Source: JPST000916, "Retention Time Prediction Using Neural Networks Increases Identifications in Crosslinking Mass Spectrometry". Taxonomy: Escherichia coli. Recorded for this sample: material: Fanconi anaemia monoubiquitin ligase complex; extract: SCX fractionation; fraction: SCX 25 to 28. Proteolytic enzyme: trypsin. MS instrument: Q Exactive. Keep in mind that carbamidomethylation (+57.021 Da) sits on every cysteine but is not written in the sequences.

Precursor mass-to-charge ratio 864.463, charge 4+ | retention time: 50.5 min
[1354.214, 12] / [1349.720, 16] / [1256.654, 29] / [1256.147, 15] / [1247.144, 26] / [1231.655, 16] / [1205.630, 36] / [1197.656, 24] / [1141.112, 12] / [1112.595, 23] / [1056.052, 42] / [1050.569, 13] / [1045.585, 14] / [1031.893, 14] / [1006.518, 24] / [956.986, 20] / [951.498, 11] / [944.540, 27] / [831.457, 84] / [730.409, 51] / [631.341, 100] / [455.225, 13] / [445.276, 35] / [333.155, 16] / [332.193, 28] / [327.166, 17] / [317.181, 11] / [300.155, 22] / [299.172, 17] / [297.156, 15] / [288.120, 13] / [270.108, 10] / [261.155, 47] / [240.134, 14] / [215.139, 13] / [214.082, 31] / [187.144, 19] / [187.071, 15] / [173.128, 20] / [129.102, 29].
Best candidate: GSSLQQGFQKPAQAVNRDVVIGETITVGELANK 90%
Molecular formula: C149H248N44O50; Calculated monoisotopic mass: 3453.8216 Da; Share of listed intensity explained: 90%; Cleavages seen: 14 of 32; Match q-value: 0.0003; Protein: Translation initiation factor IF-2 (infB, P0A706); Residues: 292-324; Species: Escherichia coli
Matched peaks: [(261.155, "y2"), (332.193, "y3"), (445.276, "y4"), (631.341, "y6"), (730.409, "y7"), (831.457, "y8"), (944.540, "y9"), (1045.585, "y10"), (1231.655, "y12"), (1197.656, "y23^2+"), (956.986, "b18^2+"), (1006.518, "b19^2+"), (1056.052, "b20^2+"), (1112.595, "b21^2+"), (1141.112, "b22^2+"), (1205.630, "b23^2+"), (1256.147, "b24^2+"), (129.102, "y1-H2O"), (214.082, "b3-H2O"), (327.166, "b4-H2O"), (455.225, "b5-H2O"), (1247.144, "b24-H2O^2+"), (1354.214, "b26-H2O^2+"), (187.071, "internal GE"), (187.144, "internal TI-CO"), (215.139, "internal TI"), (270.108, "internal GET-H2O"), (288.120, "internal GET"), (297.156, "internal PAQ"), (299.172, "internal QAV"), (300.155, "internal IGE"), (333.155, "internal QGF"), (1256.654, "b24^2+ iso1")]